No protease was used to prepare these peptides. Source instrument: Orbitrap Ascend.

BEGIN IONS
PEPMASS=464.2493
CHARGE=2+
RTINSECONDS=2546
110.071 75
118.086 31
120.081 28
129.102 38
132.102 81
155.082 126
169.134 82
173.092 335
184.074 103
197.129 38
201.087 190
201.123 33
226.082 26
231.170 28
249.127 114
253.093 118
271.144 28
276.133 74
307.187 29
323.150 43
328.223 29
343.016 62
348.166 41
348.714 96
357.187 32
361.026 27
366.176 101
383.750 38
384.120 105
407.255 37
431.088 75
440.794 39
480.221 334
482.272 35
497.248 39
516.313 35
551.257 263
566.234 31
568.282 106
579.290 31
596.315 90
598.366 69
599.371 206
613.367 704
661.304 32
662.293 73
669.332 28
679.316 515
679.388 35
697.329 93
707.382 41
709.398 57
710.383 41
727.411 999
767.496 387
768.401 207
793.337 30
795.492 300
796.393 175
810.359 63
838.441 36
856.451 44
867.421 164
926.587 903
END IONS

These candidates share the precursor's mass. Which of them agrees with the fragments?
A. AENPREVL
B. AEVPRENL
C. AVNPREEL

Answer A: AENPREVL. Matching the b and y ions to the spectrum gives 11 for A, 5 for B and 3 for C.

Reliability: near certain
Peak assignments: 727.41 y6 | 613.37 y5 | 679.32 b6-H2O | 173.09 a2 | 551.26 b5-NH3 | 768.40 a7 | 201.09 b2 | 796.39 b7 | 568.28 b5 | 697.33 b6 | 132.10 y1 | 276.13 b5-NH3++ | 709.40 y6-H2O | 856.45 y7 | 710.38 y6-NH3 | 497.25 internal ENPR | 838.44 y7-H2O | 482.27 internal PREV | 516.31 y4 | 307.19 y5++ | 669.33 a6 | 231.17 y2